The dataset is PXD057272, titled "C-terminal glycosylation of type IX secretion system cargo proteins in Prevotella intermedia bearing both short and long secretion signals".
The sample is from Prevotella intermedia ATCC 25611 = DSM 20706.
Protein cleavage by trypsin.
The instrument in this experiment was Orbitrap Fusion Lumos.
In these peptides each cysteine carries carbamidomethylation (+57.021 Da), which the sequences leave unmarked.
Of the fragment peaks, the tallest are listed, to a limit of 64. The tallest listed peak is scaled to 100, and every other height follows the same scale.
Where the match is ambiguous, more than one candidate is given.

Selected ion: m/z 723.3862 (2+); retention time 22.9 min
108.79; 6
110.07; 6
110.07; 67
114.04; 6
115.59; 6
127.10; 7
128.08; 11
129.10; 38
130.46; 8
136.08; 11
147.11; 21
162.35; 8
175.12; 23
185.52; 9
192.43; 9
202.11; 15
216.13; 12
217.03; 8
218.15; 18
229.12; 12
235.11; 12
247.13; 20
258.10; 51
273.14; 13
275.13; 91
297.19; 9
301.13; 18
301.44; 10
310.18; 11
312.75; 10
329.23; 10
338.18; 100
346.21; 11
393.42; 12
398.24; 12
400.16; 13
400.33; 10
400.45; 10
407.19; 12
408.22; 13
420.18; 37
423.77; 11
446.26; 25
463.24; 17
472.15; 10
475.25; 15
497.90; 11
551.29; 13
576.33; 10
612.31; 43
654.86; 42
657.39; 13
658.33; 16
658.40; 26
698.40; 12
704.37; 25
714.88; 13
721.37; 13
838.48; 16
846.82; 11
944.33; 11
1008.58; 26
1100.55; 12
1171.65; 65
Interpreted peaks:
ion	m/z
y1	147.11
y2	218.15
y3	346.21
y4	475.25
y5	612.31
y7	838.48
y9	1008.58
y10	1171.65
y11 2+	654.86
b2	275.13
b6	721.37
b9	1100.55
y1-H2O	129.10
b3-H2O	420.18
a2	247.13
precursor-NH3 2+	714.88
int(YA)	235.11
int(HY-CO)	273.14
int(HY)	301.13
imm H	110.07
imm Y	136.08
Best hit: HHYAVLIHEQAK
ID confidence: very high
Mods: none; Chemical formula: C66H100N20O17; Share of listed intensity explained: 48%; Residues the ladder does not order: A4-V5